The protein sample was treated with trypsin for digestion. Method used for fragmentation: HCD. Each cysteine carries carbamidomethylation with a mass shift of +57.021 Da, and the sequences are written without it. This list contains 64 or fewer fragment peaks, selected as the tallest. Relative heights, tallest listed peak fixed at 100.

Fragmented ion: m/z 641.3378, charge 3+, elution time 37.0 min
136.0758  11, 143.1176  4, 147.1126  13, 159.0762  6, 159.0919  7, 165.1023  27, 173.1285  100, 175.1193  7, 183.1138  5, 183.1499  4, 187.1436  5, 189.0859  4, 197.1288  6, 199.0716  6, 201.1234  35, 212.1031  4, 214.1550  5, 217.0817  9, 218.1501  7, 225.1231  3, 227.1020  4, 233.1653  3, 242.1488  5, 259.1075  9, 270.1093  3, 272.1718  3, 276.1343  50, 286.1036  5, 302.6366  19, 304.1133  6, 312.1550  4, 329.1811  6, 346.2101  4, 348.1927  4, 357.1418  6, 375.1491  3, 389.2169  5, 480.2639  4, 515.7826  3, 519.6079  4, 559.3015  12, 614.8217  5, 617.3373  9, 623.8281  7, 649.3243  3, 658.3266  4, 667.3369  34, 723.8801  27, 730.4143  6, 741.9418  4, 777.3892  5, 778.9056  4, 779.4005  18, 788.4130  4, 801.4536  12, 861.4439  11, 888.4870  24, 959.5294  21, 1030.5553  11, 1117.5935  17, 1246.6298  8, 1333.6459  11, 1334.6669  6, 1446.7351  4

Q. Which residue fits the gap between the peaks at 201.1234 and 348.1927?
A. Spacing 147.0693 -> phenylalanine (F), residue mass 147.0684.

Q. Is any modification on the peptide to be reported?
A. The answer is no.

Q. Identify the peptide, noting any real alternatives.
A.
  SIFQLSESAASAIRDQAK - 0.99

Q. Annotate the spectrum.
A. 147.1126 (y1+); 159.0762 (int SA); 173.1285 (a2+); 183.1138 (b2-H2O+); 189.0859 (int SE-CO); 199.0716 (int SE-H2O); 201.1234 (b2+); 214.1550 (int QL-CO); 217.0817 (int SE); 218.1501 (y2+); 242.1488 (int QL); 276.1343 (int FQ); 286.1036 (int SES-H2O); 304.1133 (int SES); 329.1811 (y3-NH3+); 346.2101 (y3+); 348.1927 (b3+); 375.1491 (int SESA); 389.2169 (int IFQ); 480.2639 (y9++); 515.7826 (y10++); 559.3015 (y11++); 614.8217 (y12-H2O++); 617.3373 (y5+); 623.8281 (y12++); 658.3266 (y13-H2O++); 667.3369 (y13++); 723.8801 (y14++); 730.4143 (y6+); 778.9056 (y15-H2O++); 779.4005 (y15-NH3++); 801.4536 (y7+); 861.4439 (y16++); 888.4870 (y8+); 959.5294 (y9+); 1030.5553 (y10+); 1117.5935 (y11+); 1246.6298 (y12+); 1333.6459 (y13+); 1446.7351 (y14+)

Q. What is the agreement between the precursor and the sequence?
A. Theoretical m/z 641.3374; mass error +0.6 ppm.